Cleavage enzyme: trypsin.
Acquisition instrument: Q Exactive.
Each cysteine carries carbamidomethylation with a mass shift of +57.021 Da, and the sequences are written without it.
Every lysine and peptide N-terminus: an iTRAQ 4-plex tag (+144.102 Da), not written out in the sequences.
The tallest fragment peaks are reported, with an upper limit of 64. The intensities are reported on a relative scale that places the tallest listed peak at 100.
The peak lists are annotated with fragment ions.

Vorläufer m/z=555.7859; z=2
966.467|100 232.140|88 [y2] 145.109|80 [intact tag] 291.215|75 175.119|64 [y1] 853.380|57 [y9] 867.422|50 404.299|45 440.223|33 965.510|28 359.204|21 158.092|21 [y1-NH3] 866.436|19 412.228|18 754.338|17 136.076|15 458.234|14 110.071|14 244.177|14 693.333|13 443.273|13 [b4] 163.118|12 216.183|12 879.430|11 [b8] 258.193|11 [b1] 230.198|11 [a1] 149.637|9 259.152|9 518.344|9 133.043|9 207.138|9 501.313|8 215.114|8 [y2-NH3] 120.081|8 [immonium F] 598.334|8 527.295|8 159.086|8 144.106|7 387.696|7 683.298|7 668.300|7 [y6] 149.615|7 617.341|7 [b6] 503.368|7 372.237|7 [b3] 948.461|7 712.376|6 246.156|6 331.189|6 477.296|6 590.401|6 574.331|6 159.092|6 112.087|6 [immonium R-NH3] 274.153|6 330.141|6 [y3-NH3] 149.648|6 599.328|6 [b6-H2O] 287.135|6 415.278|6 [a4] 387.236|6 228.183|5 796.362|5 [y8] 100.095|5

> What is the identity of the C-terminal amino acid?
Arginine, symbol R.

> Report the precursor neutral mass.
1109.557 Da, i.e. (m/z − 1.00728) × 2.

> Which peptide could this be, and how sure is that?
#1 LGGASSFDGR [99%]

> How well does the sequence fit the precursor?
Calculated m/z: 555.7866; error: -1.3 ppm.

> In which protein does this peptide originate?
Carboxylesterase 1F (Ces1f, Q91WU0), residues 146 to 155.